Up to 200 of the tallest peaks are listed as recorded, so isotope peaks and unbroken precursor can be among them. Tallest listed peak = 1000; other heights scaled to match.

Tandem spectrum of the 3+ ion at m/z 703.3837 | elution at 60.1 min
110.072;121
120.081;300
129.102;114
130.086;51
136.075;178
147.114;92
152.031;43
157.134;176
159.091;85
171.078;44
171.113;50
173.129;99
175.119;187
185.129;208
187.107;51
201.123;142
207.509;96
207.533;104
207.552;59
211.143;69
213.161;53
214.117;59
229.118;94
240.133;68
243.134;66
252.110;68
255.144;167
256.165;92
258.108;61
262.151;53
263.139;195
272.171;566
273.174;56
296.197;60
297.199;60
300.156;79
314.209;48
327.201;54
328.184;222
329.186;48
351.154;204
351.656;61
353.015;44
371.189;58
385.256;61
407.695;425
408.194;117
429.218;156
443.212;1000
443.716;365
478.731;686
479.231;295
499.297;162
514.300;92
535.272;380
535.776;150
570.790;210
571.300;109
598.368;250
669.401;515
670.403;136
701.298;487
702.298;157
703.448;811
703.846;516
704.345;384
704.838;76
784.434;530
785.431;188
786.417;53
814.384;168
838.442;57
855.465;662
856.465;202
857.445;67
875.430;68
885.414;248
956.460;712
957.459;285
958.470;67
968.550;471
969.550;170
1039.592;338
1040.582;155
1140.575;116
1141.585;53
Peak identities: 110.07 [imm(H)], 136.08 [imm(Y)], 157.13 [internal AL-CO], 171.11 [internal AV], 175.12 [y1], 185.13 [internal AL], 211.14 [internal IP], 214.12 [internal VN], 252.11 [b2], 255.14 [y2-NH3], 256.17 [internal ALA], 258.11 [internal ADA], 272.17 [y2], 273.17 [y2+i], 300.16 [internal LAD], 327.20 [internal VNI], 351.15 [b6^2], 351.66 [b6^2+i], 371.19 [internal ALAD], 385.26 [y3], 407.70 [b7^2], 408.19 [b7^2+i], 443.21 [b8^2], 443.72 [b8^2+i], 478.73 [b9^2], 479.23 [b9^2+i], 499.30 [y4], 535.27 [b10^2], 535.78 [b10^2+i], 570.79 [b11^2], 598.37 [y5], 669.40 [y6], 670.40 [y6+i], 701.30 [b6], 702.30 [b6+i], 784.43 [y7], 785.43 [y7+i], 814.38 [b7], 838.44 [y8-NH3], 855.47 [y8], 856.47 [y8+i], 885.41 [b8], 956.46 [b9], 957.46 [b9+i], 958.47 [b9+2i], 968.55 [y9], 969.55 [y9+i], 1039.59 [y10], 1140.58 [b11], 1141.59 [b11+i]
Assignment: HNYTNALAALALADAVNIPR
P(correct): 99%
Mods: none | Formula: C93H150N28O28 | Calculated monoisotopic mass: 2107.1174 Da | Explained intensity: 72% | Precursor neutral mass: 2107.129 Da | Order not fixed by the main ion series: H1-N2, Y3-A6

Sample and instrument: Proteolytic enzyme: trypsin. The spectra come from Q Exactive, and fragmentation was by HCD.